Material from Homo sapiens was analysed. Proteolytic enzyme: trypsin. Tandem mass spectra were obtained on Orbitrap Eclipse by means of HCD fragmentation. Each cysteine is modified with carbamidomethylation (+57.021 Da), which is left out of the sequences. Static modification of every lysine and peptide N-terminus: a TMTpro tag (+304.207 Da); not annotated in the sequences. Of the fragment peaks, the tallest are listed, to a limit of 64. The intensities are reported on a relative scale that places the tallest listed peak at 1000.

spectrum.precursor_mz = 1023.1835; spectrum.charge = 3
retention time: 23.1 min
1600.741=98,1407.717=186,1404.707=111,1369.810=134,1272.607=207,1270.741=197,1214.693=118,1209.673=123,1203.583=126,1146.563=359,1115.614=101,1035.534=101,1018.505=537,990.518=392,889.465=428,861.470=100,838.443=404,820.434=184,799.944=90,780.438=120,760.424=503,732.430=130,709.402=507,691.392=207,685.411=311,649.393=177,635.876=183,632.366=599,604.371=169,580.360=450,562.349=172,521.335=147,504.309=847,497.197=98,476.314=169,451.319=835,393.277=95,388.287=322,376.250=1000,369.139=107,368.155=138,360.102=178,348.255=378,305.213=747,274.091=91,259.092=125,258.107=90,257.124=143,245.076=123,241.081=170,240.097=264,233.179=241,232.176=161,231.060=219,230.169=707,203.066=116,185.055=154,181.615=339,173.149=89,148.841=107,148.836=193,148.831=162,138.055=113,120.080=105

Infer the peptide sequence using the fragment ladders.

The precursor ion at m/z 1023.1835 carries charge 3+, so its neutral mass is 3066.529 Da.

Here is the y series, read from the C-terminus and starting from water plus a proton (19.018):
y1 451.319: +432.301 = K(+304.21)
y2 580.360: +129.041 = E
y3 709.402: +129.042 = E
y4 838.443: +129.041 = E
y5 1270.741: +432.298 = K(+304.21)
y6 1369.810: +99.069 = V
From the last y ion up to MH+: 1697.73 = a gap (residues unknown)

b ions, from the N-terminus, starting at a proton (1.007):
b1 376.250: +375.243 = A with the terminal +304.21
b2 504.309: +128.059 = Q
b3 632.366: +128.057 = Q
b4 760.424: +128.058 = Q
b5 889.465: +129.041 = E
b6 1018.505: +129.040 = E
b7 1146.563: +128.058 = Q
b8 1203.583: +57.020 = G

Across the two ladders, b 1203.583 to the complement of y 1369.810: 495.15 = a gap (residues unknown)

The steps fix AQQQEEQG[gap 495.15]VKEEEK, where a mass stands for residues that they leave open.

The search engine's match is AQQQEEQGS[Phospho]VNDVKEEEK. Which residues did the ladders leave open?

495.15 = S[Phospho]VND (calculated 495.137)
Its calculated mass is 3066.533 Da, and the precursor gives 3066.529.

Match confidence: 0.99
Matched peaks: y1 = 451.32 | y2 = 580.36 | y3 = 709.40 | y4 = 838.44 | y5 = 1270.74 | y5++ = 635.88 | y6 = 1369.81 | y6++ = 685.41 | y8++ = 799.94 | b1 = 376.25 | b2 = 504.31 | b3 = 632.37 | b4 = 760.42 | b5 = 889.47 | b6 = 1018.51 | b7 = 1146.56 | b8 = 1203.58 | y2-H2O = 562.35 | y3-H2O = 691.39 | y4-H2O = 820.43 | b9-H3PO4 = 1272.61 | b12-H3PO4 = 1600.74 | a1 = 348.26 | a2 = 476.31 | a3 = 604.37 | a4 = 732.43 | a5 = 861.47 | precursor-H3PO4+++ = 990.52 | int QE-H2O = 240.10 | int EE-H2O = 241.08 | int QQ = 257.12 | int QE = 258.11 | int EE = 259.09 | cleaved tag = 305.21